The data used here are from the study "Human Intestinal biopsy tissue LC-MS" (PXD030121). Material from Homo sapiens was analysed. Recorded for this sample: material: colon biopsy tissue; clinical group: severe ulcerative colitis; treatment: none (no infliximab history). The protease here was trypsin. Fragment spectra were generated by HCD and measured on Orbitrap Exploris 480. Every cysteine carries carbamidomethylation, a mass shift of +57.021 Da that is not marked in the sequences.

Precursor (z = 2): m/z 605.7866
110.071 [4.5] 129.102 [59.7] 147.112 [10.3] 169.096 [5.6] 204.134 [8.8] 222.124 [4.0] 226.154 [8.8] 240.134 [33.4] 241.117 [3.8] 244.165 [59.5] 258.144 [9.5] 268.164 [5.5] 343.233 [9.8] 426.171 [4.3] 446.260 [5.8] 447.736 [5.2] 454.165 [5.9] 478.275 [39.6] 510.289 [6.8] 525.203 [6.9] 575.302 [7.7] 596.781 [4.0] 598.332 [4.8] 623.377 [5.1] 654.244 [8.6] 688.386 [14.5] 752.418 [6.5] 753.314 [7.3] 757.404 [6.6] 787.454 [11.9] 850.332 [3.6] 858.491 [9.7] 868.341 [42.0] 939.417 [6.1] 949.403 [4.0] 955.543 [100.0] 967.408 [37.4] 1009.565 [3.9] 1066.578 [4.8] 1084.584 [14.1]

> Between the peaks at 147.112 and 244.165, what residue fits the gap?
The step is 97.053; proline (P) has residue mass 97.053 and matches it.

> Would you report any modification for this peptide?
Negative.

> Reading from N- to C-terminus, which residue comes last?
Residue: lysine (K).

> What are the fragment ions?
147.112 y1, 244.165 y2, 343.233 y3, 757.404 y7, 447.736 y8++, 454.165 b5, 525.203 b6, 654.244 b7, 753.314 b8, 868.341 b9, 967.408 b10, 129.102 y1-H2O, 226.154 y2-H2O, 850.332 b9-H2O, 949.403 b10-H2O, 426.171 a5, 939.417 a10, 596.781 p-H2O++, 110.071 imm(H)

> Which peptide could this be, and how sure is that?
SGGDHAEVDVPK
Confidence: 99%

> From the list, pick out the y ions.
y1, y2, y3, y7 and y8.

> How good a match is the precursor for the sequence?
m/z (calc) = 605.7886; error = -3.2 ppm.

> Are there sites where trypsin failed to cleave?
There are none.